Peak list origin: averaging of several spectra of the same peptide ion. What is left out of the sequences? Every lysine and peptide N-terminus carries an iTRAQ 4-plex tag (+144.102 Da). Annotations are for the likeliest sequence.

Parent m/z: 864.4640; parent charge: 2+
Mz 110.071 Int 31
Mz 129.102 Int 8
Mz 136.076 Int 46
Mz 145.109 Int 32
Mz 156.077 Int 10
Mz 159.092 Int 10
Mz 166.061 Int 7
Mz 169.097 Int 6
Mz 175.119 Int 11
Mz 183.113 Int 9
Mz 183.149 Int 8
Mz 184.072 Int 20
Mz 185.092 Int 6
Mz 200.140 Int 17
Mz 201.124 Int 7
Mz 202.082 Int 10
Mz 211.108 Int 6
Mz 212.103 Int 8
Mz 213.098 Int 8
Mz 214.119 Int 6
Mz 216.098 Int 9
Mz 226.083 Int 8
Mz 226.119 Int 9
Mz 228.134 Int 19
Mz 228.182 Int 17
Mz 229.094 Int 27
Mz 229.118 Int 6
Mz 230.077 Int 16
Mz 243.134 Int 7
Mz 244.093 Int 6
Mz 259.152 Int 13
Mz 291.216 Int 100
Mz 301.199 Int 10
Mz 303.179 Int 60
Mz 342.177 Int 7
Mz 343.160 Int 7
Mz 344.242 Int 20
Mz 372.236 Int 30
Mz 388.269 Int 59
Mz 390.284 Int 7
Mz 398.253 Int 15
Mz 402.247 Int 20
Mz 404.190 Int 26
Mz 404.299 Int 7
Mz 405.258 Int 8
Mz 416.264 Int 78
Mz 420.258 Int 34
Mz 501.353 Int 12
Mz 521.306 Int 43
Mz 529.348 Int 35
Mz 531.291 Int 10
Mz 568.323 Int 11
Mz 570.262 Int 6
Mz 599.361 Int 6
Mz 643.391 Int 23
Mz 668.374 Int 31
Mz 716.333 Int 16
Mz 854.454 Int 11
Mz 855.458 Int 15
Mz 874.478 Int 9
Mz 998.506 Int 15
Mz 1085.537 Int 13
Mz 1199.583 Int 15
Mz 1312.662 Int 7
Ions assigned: 145.109: whole tag | 159.092: W immonium | 184.072: NS-H2O internal | 200.140: IN-CO internal | 202.082: NS internal | 228.134: IN internal | 291.216: y1 | 303.179: b2 | 388.269: a3 | 398.253: b3-H2O | 402.247: y2-H2O | 416.264: b3 | 420.258: y2 | 501.353: a4 | 521.306: y3 | 529.348: b4 | 643.391: b5 | 668.374: y4 | 854.454: y5 | 855.458: prec-H2O²⁺ | 874.478: b8 | 998.506: y7 | 1085.537: y8 | 1199.583: y9 | 1312.662: y10
Proposed peptide: GTIINSGSWFTEK
Probability: 99%
PTMs: only the fixed ones; Elemental formula: C73[13C]6H122N18[15N]2O23; Share of listed intensity explained: 60%; Cleavages seen: 10 of 12

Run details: The origin of the sample is Plasmodium falciparum. Fragmentation was carried out by HCD.